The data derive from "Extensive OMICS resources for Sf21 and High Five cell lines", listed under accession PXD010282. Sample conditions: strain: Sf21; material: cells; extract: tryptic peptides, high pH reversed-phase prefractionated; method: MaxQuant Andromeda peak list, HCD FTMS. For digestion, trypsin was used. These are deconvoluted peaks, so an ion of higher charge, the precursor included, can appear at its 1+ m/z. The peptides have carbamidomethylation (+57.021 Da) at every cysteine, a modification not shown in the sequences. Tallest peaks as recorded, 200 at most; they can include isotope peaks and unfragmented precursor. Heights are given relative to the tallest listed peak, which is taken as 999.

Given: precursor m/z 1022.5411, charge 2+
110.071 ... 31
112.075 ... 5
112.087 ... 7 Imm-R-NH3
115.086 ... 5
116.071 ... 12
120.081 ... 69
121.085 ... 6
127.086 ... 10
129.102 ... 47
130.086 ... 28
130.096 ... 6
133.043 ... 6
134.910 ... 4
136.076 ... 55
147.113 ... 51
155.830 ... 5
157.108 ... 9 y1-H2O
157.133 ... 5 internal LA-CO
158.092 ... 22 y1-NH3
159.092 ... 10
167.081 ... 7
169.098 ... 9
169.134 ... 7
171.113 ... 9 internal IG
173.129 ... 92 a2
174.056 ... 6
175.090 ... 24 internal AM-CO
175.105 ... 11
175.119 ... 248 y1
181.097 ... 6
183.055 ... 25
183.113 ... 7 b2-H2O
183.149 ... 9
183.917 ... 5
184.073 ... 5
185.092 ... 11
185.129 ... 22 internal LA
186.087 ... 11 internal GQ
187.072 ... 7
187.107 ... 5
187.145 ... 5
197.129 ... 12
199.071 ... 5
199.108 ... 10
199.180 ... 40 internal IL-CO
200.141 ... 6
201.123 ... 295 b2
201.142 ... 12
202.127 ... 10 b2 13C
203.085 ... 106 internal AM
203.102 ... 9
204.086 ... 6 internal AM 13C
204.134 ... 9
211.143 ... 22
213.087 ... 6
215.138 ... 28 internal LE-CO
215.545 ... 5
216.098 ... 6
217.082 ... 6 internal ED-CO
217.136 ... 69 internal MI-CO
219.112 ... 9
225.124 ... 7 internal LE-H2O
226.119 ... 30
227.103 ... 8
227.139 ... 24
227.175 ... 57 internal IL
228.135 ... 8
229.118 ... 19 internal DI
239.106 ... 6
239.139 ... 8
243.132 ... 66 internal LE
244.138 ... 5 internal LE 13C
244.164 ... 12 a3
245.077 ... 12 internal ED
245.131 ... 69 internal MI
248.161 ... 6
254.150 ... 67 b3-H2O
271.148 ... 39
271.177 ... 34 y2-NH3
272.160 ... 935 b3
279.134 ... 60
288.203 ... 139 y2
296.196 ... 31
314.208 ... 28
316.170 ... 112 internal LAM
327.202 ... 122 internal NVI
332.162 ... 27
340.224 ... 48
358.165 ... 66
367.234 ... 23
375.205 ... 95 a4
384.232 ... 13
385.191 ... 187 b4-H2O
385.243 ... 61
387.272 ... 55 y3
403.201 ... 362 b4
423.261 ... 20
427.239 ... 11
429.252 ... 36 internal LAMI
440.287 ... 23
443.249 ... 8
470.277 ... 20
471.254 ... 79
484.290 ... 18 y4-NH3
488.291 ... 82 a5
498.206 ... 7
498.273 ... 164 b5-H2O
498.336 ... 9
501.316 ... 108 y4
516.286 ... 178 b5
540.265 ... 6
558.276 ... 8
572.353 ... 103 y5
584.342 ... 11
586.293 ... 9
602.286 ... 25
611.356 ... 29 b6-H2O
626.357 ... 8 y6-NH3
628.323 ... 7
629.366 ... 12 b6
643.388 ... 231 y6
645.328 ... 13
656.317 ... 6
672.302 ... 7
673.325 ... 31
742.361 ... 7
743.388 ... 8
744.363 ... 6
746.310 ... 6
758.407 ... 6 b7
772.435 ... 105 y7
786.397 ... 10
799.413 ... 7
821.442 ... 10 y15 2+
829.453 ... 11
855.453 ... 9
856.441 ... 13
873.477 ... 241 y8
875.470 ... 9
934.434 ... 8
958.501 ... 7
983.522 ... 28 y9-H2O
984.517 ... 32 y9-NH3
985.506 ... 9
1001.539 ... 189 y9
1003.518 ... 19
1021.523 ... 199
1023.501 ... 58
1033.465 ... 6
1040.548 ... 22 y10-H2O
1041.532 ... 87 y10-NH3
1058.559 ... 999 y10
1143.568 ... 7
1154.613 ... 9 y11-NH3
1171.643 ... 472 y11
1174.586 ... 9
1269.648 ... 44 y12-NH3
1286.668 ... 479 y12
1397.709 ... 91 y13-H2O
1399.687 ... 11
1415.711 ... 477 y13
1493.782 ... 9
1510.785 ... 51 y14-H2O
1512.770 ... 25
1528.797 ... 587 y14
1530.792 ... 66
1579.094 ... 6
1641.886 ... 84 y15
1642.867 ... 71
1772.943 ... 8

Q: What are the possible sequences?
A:
* SLAMILEDIGQTEAANVIR: 99%

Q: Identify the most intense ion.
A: It is y10 at m/z 1058.559: the last 10 residues (GQTEAANVIR), charge 1+.

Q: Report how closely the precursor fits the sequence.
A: The calculated m/z comes out at 1022.5408, for an error of +0.3 ppm.